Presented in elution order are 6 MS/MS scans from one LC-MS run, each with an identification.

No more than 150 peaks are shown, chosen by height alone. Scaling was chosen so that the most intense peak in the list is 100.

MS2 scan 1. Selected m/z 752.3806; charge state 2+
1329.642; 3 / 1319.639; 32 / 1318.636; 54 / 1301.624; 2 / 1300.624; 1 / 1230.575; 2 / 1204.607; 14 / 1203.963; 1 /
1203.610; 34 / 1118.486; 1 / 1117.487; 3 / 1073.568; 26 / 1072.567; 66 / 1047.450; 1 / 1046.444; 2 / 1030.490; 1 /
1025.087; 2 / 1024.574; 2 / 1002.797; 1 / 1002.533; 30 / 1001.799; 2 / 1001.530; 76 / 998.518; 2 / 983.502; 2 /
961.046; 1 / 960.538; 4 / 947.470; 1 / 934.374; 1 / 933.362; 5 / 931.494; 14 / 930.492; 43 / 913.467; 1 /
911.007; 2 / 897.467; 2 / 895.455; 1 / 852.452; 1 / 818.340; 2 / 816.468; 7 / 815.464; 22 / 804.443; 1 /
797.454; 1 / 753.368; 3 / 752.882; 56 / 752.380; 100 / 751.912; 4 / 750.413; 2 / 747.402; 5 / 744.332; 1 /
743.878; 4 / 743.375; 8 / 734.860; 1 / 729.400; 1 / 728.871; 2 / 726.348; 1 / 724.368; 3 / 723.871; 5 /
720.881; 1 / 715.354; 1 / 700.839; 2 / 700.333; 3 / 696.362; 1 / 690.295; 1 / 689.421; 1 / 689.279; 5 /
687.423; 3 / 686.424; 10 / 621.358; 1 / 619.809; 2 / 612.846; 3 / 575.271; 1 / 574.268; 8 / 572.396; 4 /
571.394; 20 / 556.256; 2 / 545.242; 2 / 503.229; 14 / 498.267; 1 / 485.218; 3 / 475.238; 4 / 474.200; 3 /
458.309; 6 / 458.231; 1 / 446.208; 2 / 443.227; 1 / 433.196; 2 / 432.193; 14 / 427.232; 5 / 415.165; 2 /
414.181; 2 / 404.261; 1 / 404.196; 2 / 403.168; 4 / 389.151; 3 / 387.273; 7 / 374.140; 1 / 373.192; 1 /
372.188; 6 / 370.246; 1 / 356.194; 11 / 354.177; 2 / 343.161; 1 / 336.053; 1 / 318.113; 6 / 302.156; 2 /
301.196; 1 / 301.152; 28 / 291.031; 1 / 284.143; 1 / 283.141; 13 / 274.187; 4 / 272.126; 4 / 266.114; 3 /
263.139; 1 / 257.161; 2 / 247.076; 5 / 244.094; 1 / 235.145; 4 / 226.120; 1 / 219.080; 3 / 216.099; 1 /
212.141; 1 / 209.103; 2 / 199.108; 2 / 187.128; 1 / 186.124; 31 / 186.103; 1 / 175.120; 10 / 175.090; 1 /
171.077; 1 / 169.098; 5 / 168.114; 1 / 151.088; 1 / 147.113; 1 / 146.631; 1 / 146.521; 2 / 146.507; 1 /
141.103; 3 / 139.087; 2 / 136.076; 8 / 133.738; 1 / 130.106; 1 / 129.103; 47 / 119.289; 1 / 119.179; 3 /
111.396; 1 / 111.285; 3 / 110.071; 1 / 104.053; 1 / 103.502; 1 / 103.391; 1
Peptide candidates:
1. GKDMAADEDLALVR, probability 0.99
Mods: none; Formula: C62H106N18O23S; Cleavages seen: 13 of 13; Residues whose order the peaks leave open: none
Ions assigned: 752.38 [p^2], 1001.53 [y9], 1072.57 [y10], 752.88 [p^2 iso1], 1318.64 [y12], 930.49 [y8], 1203.61 [y11], 1319.64 [y12 iso1], 186.12 [b2], 1002.53 [y9 iso1], 301.15 [b3], 1073.57 [y10 iso1], 815.46 [y7], 571.39 [y5], 1204.61 [y11 iso1], 931.49 [y8 iso1], 432.19 [b4], 503.23 [b5], 283.14 [b3-H2O], 175.12 [y1], 686.42 [y6], 574.27 [b6], 743.38 [p-H2O^2], 816.47 [y7 iso1], 387.27 [y3], 458.31 [y4], 318.11 [internal DMA], 169.10 [b2-NH3], 247.08 [internal DM], 723.87 [y13^2], 933.36 [b9], 274.19 [y2], 743.88 [p-H2O^2 iso1], 475.24 [a5], 572.40 [y5 iso1], 724.37 [y13^2 iso1], 389.15 [internal DMAA], 485.22 [b5-H2O], 687.42 [y6 iso1], 1117.49 [b11], 1329.64 [b13], 219.08 [internal DM-CO], 257.16 [y2-NH3], 1046.44 [b10], 1301.62 [y12-H2O iso1], 433.20 [b4 iso1], 818.34 [b8], 302.16 [b3 iso1], 1230.58 [b12], 404.20 [a4], 414.18 [b4-H2O], 415.17 [b4-NH3], 446.21 [internal KDMA], 556.26 [b6-H2O], 1300.62 [y12-H2O], 715.35 [y13-NH3^2], 370.25 [y3-NH3], 934.37 [b9 iso1], 104.05 [Imm-M], 575.27 [b6 iso1], 187.13 [b2 iso1], 797.45 [y7-H2O], 284.14 [b3-H2O iso1], 1118.49 [b11 iso1], 1047.45 [b10 iso1], 168.11 [b2-H2O], 913.47 [y8-NH3]

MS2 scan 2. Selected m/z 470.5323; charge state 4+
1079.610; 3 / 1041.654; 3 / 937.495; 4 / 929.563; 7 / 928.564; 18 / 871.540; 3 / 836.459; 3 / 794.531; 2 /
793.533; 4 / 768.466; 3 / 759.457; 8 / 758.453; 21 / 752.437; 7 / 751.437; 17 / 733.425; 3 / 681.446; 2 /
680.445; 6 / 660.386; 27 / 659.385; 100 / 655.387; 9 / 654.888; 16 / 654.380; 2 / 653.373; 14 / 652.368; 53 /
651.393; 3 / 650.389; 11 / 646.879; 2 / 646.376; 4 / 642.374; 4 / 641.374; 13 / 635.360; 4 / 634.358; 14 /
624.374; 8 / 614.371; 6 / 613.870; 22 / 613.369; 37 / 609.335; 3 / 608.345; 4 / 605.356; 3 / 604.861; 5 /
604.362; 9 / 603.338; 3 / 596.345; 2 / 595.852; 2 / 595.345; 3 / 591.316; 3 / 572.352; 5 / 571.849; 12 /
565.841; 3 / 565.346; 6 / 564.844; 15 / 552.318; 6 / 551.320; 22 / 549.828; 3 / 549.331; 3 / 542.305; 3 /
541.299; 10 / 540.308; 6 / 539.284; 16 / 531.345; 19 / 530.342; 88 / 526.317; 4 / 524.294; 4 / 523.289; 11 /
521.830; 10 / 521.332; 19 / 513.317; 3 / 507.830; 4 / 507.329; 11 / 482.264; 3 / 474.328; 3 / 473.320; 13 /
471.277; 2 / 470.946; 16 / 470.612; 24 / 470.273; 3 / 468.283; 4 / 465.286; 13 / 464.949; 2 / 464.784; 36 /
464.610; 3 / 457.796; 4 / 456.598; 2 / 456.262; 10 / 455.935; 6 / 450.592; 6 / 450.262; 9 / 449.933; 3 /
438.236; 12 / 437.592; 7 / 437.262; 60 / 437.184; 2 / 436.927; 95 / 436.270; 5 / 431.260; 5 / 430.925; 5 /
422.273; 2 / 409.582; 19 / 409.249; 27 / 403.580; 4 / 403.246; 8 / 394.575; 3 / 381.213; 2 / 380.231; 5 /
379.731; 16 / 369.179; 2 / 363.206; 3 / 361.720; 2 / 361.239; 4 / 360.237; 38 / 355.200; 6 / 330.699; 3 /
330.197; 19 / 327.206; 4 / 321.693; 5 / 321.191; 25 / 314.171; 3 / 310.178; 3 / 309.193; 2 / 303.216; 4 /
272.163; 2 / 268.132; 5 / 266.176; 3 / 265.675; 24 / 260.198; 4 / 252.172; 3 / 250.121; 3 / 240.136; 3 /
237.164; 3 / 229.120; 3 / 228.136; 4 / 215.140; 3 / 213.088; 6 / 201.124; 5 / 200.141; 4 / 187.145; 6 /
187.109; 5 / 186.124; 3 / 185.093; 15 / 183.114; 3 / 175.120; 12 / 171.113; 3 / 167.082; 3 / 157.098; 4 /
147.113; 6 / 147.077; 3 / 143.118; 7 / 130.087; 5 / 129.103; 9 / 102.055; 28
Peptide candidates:
1. QVVVDIPDVAGRKEILK, probability 0.99
Mods: none; Formula: C84H147N23O25; Cleavages seen: 11 of 16; Residues whose order the peaks leave open: Q1-V2, V4-D5, G11-E14
Ions assigned: 613.37 [y11^2], 102.06 [Imm-E], 409.25 [y11^3], 613.87 [y11^2 iso1], 409.58 [y11^3 iso1], 751.44 [b7], 564.84 [y10^2], 523.29 [b5-H2O], 507.33 [y9^2], 541.30 [b5], 129.10 [y1-H2O], 604.36 [y11-H2O^2], 752.44 [b7 iso1], 187.15 [y3^2], 147.11 [y1], 565.35 [y10^2 iso1], 614.37 [y11^2 iso2], 604.86 [y11-H2O^2 iso1], 130.09 [y1-NH3], 200.14 [a2], 524.29 [b5-H2O iso1], 327.21 [b3], 507.83 [y9^2 iso1], 457.80 [y8^2], 228.14 [b2], 260.20 [y2], 542.31 [b5 iso1], 310.18 [b3-NH3], 733.43 [b7-H2O], 309.19 [b3-H2O], 422.27 [y7^2]
Another precursor seems to contribute: APEALLPLPPPHR/3 at m/z 469.94, with 175.12 [y1], 369.18 [b4], 482.26 [b5], 595.35 [b6], 603.34 [y5]

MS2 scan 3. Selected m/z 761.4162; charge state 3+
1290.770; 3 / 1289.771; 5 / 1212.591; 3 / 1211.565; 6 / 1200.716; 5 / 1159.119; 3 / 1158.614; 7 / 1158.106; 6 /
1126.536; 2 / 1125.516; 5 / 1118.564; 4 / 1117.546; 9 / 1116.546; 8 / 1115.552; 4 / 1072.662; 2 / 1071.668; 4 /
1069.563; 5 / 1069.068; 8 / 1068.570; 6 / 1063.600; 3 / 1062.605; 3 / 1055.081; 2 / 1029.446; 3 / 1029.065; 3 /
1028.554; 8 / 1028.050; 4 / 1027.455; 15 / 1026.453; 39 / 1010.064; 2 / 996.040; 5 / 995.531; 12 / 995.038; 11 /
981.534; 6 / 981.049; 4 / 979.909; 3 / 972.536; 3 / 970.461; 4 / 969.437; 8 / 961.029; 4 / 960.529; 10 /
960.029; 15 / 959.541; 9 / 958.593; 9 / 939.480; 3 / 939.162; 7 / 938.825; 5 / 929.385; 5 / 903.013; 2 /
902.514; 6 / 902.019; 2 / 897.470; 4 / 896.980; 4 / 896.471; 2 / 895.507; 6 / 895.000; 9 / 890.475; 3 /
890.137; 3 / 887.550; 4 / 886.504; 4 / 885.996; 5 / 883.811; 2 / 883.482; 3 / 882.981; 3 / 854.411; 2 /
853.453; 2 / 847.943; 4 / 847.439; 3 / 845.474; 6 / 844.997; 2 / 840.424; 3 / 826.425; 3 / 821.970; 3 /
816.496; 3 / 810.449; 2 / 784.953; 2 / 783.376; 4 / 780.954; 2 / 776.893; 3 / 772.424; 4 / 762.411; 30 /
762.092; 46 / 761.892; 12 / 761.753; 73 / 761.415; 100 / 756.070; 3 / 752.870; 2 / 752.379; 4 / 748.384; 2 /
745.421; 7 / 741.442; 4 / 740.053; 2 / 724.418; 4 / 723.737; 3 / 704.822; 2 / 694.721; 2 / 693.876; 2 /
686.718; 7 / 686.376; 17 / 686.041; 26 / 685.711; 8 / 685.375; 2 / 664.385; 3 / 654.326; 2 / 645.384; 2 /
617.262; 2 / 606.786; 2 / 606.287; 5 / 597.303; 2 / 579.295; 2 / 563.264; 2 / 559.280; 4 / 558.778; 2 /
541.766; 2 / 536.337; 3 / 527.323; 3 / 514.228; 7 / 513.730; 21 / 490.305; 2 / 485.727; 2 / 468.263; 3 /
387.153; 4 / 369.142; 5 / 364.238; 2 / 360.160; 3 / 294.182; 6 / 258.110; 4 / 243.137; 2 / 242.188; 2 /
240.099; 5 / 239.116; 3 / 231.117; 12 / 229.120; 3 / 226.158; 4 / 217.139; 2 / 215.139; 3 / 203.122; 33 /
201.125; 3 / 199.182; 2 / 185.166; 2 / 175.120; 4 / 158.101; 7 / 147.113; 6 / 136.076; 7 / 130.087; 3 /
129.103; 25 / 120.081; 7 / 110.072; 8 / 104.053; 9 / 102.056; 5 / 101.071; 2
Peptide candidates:
1. GRNPQTGEEIEIAAARVPVFK, probability 0.99
Mods: none; Formula: C100H164N30O31; Cleavages seen: 11 of 20; Residues whose order the peaks leave open: G1-T6, G7-E9, A15-R16, P18-V19
Ions assigned: 761.42 [p^3], 761.75 [p^3 iso1], 762.09 [p^3 iso2], 129.10 [y1-H2O], 995.53 [b19^2 iso1], 995.04 [b19^2], 958.59 [y9], 1069.07 [b20^2 iso1], 969.44 [b9], 120.08 [Imm-F], 147.11 [y1], 294.18 [y2], 1211.57 [b11], 1068.57 [b20^2], 1069.56 [b20^2 iso2], 1200.72 [y11], 606.29 [b11^2], 996.04 [b19^2 iso2], 102.06 [Imm-E], 896.98 [b17^2], 887.55 [y8], 1071.67 [y10], 847.94 [b16^2 iso1], 536.34 [y10^2], 816.50 [y7], 130.09 [y1-NH3], 847.44 [b16^2], 606.79 [b11^2 iso1], 101.07 [Imm-Q], 490.31 [y4], 654.33 [b6], 541.77 [b10^2], 1072.66 [y10 iso1]

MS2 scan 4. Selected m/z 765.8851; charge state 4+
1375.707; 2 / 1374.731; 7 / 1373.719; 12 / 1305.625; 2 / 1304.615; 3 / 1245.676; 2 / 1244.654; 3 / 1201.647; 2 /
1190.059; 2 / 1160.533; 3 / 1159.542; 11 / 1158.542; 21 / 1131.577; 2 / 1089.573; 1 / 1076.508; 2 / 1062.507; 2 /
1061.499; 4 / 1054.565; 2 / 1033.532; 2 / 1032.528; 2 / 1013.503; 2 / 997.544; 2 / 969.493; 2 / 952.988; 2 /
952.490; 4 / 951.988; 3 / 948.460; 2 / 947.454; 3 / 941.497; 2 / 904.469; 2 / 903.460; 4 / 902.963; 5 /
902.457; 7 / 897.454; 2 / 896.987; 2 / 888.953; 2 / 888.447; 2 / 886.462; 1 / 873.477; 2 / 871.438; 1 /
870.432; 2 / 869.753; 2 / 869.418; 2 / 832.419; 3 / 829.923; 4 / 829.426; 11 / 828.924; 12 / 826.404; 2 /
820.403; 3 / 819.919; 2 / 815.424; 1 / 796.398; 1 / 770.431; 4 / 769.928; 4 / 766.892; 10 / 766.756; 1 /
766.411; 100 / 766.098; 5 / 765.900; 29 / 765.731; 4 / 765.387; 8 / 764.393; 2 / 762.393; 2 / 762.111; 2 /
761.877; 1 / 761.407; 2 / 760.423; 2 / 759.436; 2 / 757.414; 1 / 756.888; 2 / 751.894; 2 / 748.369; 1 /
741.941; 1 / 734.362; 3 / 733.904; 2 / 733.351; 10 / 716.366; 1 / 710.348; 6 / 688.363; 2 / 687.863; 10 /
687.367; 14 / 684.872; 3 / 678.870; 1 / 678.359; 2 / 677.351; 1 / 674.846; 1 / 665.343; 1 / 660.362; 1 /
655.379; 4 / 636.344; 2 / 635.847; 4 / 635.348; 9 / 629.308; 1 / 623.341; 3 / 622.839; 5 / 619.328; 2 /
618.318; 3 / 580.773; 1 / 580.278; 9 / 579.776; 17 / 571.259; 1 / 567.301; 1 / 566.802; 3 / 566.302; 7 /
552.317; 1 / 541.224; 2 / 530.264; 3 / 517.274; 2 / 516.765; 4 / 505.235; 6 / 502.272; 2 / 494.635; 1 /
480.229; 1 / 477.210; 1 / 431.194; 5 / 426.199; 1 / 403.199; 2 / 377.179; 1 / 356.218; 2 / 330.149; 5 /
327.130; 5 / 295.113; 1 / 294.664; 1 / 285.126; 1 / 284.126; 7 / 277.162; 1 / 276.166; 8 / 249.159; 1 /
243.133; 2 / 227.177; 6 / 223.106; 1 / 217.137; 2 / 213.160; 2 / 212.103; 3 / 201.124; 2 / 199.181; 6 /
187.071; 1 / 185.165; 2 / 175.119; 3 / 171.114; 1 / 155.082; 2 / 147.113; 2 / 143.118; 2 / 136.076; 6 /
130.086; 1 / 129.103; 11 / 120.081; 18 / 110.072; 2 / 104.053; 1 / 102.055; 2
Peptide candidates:
1. EGRHPVVEQVLEPGEFVPNDVDLGGDTR, probability 0.99
Mods: none; Formula: C132H206N38O46; Cleavages seen: 17 of 27; Residues whose order the peaks leave open: E1-G2, R3-H4, P5-Q9, P13-E15, G24-D26
Ions assigned: 1158.54 [y11], 120.08 [Imm-F], 579.78 [y11^2], 687.37 [b12^2], 1373.72 [b12], 828.92 [b15^2], 1159.54 [y11 iso1], 829.43 [b15^2 iso1], 687.86 [b12^2 iso1], 733.35 [y7], 580.28 [y11^2 iso1], 276.17 [y2], 566.30 [b10^2], 284.13 [internal EPG], 902.46 [b16^2], 1374.73 [b12 iso1], 505.24 [y5], 327.13 [internal PND], 431.19 [y4-NH3], 902.96 [b16^2 iso1], 622.84 [b11^2], 952.49 [b17^2 iso1], 516.77 [b9^2], 903.46 [b16^2 iso2], 1061.50 [y10], 829.92 [b15^2 iso2], 947.45 [y9], 832.42 [y8], 820.40 [b15-NH3^2], 951.99 [b17^2], 618.32 [y6], 623.34 [b11^2 iso1], 212.10 [internal PN], 530.26 [internal PGEFV], 1244.65 [b11], 566.80 [b10^2 iso1], 175.12 [y1], 102.06 [a1], 688.36 [b12^2 iso2], 948.46 [y9 iso1], 110.07 [Imm-H], 819.92 [b15-H2O^2], 155.08 [internal PG], 1032.53 [b9], 1062.51 [y10 iso1], 185.17 [internal VL-CO], 952.99 [b17^2 iso2], 213.16 [internal VL], 541.22 [internal PNDVD], 678.36 [b12-H2O^2], 243.13 [internal LE], 1033.53 [b9 iso1], 1131.58 [b10], 143.12 [internal LG-CO], 886.46 [b8-H2O], 187.07 [b2], 757.41 [b7-H2O], 285.13 [internal EPG iso1], 480.23 [b4], 171.11 [internal LG], 629.31 [y12^2], 567.30 [b10^2 iso2], 426.20 [internal VPND], 571.26 [y11-NH3^2]

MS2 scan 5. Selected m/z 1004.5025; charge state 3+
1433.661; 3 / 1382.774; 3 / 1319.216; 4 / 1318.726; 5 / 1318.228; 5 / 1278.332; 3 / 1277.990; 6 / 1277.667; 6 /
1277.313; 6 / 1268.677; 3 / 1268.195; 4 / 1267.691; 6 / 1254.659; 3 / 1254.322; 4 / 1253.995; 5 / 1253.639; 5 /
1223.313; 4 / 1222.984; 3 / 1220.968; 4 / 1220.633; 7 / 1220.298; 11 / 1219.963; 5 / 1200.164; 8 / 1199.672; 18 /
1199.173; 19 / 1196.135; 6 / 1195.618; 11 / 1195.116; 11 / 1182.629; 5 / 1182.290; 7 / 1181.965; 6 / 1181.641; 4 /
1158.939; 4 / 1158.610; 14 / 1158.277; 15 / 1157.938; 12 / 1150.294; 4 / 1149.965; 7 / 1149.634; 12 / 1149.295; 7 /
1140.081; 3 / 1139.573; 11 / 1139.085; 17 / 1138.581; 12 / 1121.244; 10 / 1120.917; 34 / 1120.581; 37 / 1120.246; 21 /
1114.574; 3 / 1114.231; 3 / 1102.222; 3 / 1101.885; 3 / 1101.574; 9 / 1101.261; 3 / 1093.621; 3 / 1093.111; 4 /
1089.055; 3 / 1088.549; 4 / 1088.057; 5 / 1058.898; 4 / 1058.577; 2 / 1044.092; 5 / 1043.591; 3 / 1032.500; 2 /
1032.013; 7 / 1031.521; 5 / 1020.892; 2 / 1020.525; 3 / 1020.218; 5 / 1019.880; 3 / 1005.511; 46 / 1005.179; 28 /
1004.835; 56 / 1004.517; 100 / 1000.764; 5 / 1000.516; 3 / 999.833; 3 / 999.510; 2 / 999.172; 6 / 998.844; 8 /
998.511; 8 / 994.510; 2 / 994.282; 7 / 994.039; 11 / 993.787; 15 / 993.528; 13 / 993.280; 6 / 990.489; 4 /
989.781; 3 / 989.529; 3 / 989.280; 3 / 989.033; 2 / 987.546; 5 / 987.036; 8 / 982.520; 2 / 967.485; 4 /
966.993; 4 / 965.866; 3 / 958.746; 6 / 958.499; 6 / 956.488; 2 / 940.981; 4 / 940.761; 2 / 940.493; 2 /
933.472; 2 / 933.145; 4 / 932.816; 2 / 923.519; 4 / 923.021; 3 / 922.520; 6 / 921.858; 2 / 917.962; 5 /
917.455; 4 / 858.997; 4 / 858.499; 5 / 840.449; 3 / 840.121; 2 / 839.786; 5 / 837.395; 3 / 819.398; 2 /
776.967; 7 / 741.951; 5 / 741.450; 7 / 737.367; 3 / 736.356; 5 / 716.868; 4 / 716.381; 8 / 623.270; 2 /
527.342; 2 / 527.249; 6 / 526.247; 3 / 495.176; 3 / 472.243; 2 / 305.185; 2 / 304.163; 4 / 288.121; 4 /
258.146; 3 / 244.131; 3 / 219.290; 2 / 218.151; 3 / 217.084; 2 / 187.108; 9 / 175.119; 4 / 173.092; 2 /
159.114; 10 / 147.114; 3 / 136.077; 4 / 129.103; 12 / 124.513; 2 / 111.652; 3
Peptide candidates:
1. TDYDKLTLEVWTDGSIRPDEATSLSAK, probability 0.99
Mods: none; Formula: C131H207N33O48; Cleavages seen: 13 of 26; Residues whose order the peaks leave open: T1-D2, Y3-D4, W11-D13, S15-L24
Ions assigned: 1139.09 [y21^2 iso1], 129.10 [y1-H2O], 1138.58 [y21^2], 1195.12 [y22^2], 1195.62 [y22^2 iso1], 716.38 [y14^2], 998.51 [p-H2O^3], 998.84 [p-H2O^3 iso1], 999.17 [p-H2O^3 iso2], 1031.52 [y19^2], 917.96 [y17^2 iso1], 736.36 [b6], 1088.06 [y20^2], 1088.55 [y20^2 iso1], 966.99 [y18^2], 136.08 [Imm-Y], 917.46 [y17^2], 218.15 [y2], 147.11 [y1], 495.18 [b4], 1089.06 [y20^2 iso2], 999.51 [p-H2O^3 iso3], 217.08 [b2], 623.27 [b5], 819.40 [b14^2], 305.19 [y3]

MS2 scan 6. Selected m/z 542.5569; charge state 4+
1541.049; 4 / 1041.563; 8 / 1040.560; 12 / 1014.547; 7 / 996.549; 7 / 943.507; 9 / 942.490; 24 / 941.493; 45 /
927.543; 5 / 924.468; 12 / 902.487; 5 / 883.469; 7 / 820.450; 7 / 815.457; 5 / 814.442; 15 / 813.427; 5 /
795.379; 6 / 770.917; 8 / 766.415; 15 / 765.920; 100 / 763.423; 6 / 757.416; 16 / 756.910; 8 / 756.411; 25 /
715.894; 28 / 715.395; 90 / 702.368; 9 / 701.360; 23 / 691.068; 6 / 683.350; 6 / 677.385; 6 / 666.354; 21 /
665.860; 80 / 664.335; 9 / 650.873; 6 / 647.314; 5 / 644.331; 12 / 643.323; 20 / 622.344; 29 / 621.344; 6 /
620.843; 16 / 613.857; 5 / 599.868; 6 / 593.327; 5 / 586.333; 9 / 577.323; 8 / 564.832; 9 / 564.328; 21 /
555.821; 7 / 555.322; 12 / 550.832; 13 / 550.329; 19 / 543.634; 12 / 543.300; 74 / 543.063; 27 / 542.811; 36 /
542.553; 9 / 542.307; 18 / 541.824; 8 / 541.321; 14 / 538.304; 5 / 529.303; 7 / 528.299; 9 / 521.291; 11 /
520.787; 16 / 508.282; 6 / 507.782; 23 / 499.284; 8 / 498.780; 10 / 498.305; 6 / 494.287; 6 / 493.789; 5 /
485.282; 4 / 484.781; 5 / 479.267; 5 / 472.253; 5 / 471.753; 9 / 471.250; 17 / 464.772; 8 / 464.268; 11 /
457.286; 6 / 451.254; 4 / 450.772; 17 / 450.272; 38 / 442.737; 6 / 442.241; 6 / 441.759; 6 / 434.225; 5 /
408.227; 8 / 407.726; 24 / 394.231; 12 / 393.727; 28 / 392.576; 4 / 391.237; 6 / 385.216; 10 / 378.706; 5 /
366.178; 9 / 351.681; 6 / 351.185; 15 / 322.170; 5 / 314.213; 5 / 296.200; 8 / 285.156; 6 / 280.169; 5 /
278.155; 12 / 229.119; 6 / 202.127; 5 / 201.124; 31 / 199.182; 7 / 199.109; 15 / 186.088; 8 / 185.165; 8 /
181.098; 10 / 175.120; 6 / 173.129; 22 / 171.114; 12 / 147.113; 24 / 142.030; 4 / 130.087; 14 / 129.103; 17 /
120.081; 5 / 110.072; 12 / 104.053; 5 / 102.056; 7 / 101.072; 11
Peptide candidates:
1. ARTKEDLLSLVGQLDHIMK, probability 0.99
Mods: none; Formula: C94H163N27O29S; Cleavages seen: 15 of 18; Residues whose order the peaks leave open: A1-K4
Ions assigned: 941.49 [y8], 201.12 [internal LS], 756.41 [y6], 147.11 [y1], 942.49 [y8 iso1], 407.73 [b7^2], 701.36 [b6], 507.78 [b9^2], 173.13 [internal LS-CO], 564.33 [b10^2], 643.32 [y5], 471.25 [y8^2], 129.10 [y1-H2O], 620.84 [y11^2], 520.79 [y9^2], 757.42 [y6 iso1], 351.19 [b6^2], 814.44 [b7], 130.09 [y1-NH3], 924.47 [y8-NH3], 1040.56 [y9], 110.07 [Imm-H], 278.16 [y2], 555.32 [b10-H2O^2], 644.33 [y5 iso1], 101.07 [Imm-Q], 521.29 [y9^2 iso1], 464.27 [b8^2], 498.78 [b9-H2O^2], 385.22 [y10^3], 366.18 [internal LDH], 471.75 [y8^2 iso1], 702.37 [b6 iso1], 542.55 [p^4], 528.30 [y4], 586.33 [b5], 564.83 [b10^2 iso1], 577.32 [y10^2], 1041.56 [y9 iso1], 186.09 [internal GQ], 464.77 [b8^2 iso1], 499.28 [b9-H2O^2 iso1], 408.23 [b7^2 iso1], 820.45 [b15^2], 555.82 [b10-H2O^2 iso1], 1014.55 [b9], 996.55 [b9-H2O], 102.06 [Imm-E], 677.39 [y12^2], 508.28 [b9^2 iso1], 229.12 [internal DL], 683.35 [b6-H2O], 457.29 [b4], 285.16 [b5-NH3^2], 442.74 [y7^2], 621.34 [y11^2 iso1], 391.24 [y3], 434.23 [y7-NH3^2], 927.54 [b8], 538.30 [p-NH3^4], 613.86 [b11^2], 322.17 [y5^2], 104.05 [Imm-M], 378.71 [y6^2], 479.27 [internal LDHI], 472.25 [y8^2 iso2], 202.13 [internal LS iso1]

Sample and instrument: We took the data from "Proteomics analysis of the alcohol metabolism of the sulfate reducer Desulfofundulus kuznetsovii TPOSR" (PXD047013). Species sampled: Desulfofundulus sp. TPOSR. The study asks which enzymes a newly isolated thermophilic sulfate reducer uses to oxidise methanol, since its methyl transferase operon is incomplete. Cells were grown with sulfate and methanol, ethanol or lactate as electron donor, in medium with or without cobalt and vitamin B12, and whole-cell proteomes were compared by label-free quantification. Conditions of this sample: strain: TPOSR (DSM 110707); genome: GCF_011393055.1; material: cells; treatment: lactate (20 mM) as electron donor; time: mid-exponential phase. The protease here was trypsin. Instrument: Orbitrap Exploris 480 (fragmentation by HCD).